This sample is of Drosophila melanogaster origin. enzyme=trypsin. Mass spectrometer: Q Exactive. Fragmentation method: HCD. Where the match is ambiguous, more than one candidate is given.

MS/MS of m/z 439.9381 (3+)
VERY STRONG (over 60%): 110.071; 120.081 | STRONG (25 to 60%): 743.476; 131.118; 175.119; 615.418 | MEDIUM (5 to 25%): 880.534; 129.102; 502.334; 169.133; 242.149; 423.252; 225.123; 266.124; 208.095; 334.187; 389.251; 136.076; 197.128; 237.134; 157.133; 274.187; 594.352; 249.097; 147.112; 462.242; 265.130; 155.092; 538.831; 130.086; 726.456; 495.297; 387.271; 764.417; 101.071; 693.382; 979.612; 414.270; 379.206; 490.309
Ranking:
  LQPVHQILTLR, 0.99
Chemical formula: C60H104N18O15 | Calculated monoisotopic mass: 1316.7929 Da | Matched intensity: 62% | Cleavages seen: 8 of 10 | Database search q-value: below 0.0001 | Species: Drosophila melanogaster | Neutral mass: 1316.792 Da | Residues whose order the peaks leave open: L1-Q2, T9-L10
Labelled peaks: 110.071 [immonium H], 743.476 [y(6)], 175.119 [y(1)], 615.418 [y(5)], 880.534 [y(7)], 502.334 [y(4)], 169.133 [int PV-CO], 242.149 [b(2)], 225.123 [b(2)-NH3], 266.124 [int HQ], 334.187 [int PVH], 389.251 [y(3)], 197.128 [int PV], 237.134 [int VH], 594.352 [y(10)-NH3²⁺], 462.242 [int QPVH], 538.831 [y(9)²⁺], 726.456 [y(6)-NH3], 101.071 [immonium Q], 979.612 [y(8)], 379.206 [int HQI], 490.309 [y(8)²⁺]